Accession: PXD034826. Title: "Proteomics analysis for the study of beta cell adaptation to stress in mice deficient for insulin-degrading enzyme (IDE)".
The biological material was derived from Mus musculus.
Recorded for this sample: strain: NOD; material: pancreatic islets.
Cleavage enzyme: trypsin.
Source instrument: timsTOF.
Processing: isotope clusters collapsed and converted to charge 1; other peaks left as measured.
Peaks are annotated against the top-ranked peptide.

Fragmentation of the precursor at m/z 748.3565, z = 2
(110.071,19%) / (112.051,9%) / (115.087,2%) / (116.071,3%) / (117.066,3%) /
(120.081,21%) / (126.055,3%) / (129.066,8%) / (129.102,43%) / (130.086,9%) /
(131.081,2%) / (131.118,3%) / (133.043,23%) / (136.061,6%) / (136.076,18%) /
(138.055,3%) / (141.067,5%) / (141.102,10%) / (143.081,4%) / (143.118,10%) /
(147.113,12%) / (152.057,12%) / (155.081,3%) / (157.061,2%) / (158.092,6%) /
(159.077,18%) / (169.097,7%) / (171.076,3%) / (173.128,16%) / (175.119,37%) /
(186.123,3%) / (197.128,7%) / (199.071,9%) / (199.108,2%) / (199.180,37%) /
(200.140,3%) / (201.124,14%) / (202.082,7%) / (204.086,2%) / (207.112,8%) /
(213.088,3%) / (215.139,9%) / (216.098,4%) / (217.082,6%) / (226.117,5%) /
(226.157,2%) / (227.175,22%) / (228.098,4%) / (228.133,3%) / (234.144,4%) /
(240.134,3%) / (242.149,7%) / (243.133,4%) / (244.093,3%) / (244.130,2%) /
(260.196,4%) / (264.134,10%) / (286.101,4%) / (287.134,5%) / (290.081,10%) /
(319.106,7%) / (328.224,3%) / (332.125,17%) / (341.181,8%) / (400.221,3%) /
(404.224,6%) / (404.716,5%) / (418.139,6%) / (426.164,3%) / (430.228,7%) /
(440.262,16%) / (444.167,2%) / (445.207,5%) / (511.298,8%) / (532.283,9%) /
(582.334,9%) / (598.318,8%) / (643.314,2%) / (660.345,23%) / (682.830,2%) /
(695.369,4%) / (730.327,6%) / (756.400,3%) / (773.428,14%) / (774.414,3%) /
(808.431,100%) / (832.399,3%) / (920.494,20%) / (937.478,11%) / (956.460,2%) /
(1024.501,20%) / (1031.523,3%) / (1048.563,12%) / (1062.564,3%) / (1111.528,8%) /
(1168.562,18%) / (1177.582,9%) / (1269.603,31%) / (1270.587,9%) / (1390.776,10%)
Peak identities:
- y1, 175.119
- y3, 404.224
- y4, 532.283
- y5, 660.345
- y6, 773.428
- y7, 920.494
- y8, 1048.563
- y9, 1177.582
- b2, 159.077
- b3, 319.106
- y1-NH3, 158.092
- y5-NH3, 643.314
- y6-NH3, 756.400
- y8-NH3, 1031.523
- b2-H2O, 141.067
- a2, 131.081
- internal-C[Carbamidomethyl]EQ, 418.139
- Imm-F, 120.081
- Imm-C(cam), 133.043
Possible peptides:
  SAC[Carbamidomethyl]EQFIQQQTR (0.90)
Modified residues: carbamidomethylation on C3 | Formula: C61H98N20O22S | Calculated monoisotopic mass: 1494.6885 Da | Precursor mass error: +6.6 ppm | Explained intensity: 24% | Backbone bonds with an ion: 9 of 11 | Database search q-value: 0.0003 | Protein: Conserved oligomeric Golgi complex subunit 3 (Cog3, Q8CI04) | Position in protein: 687-698 | Protein's organism: Mus musculus | Measured neutral mass: 1494.698 Da | Residues the ladder does not order: S1-A2, Q10-T11